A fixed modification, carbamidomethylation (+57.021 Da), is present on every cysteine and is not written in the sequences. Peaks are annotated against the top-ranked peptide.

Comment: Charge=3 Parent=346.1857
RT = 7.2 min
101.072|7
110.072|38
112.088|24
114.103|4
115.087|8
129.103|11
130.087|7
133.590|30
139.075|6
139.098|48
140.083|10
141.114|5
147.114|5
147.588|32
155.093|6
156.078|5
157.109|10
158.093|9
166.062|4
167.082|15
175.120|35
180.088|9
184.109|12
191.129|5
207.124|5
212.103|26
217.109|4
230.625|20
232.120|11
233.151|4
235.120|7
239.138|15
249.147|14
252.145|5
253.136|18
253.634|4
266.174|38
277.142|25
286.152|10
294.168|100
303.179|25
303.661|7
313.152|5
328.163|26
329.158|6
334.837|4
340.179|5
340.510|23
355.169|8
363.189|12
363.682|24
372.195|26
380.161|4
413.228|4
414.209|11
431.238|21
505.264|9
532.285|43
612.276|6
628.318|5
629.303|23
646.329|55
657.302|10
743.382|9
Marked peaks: 101.072 is imm Q, 110.072 is imm H, 112.088 is imm R-NH3, 139.075 is b2-NH3^2+, 147.588 is b2^2+, 157.109 is y1-H2O, 158.093 is y1-NH3, 175.120 is y1, 184.109 is int(PN-CO), 207.124 is int(HP-CO), 212.103 is int(PN), 235.120 is int(HP), 253.136 is b4^2+, 266.174 is a2, 277.142 is b2-NH3, 286.152 is y2-NH3, 294.168 is b2, 303.179 is y2, 303.661 is b5^2+, 313.152 is int(PNT), 340.179 is parent-H2O^3+, 340.510 is parent-NH3^3+, 363.189 is y6-H2O^2+, 363.682 is y6-NH3^2+, 372.195 is y6^2+, 413.228 is y3-H2O, 414.209 is y3-NH3, 431.238 is y3, 505.264 is b4, 532.285 is y4, 628.318 is y5-H2O, 629.303 is y5-NH3, 646.329 is y5, 743.382 is y6
Likeliest peptide: RHPNTQQR (confidence 0.99)
Mods: none; Formula: C41H69N19O13; Monoisotopic mass: 1035.5322 Da; Backbone bonds with an ion: 6 of 7; Source protein: Condensin complex subunit 1 (NCAPD2, Q15021); Position in protein: 1348-1355; Residues whose order the peaks leave open: R1-H2

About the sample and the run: Source species: Homo sapiens. Sample details: material: cell line; clinical group: cervical cancer; strain: ME180C13. Enzyme: trypsin. Fragmentation = HCD.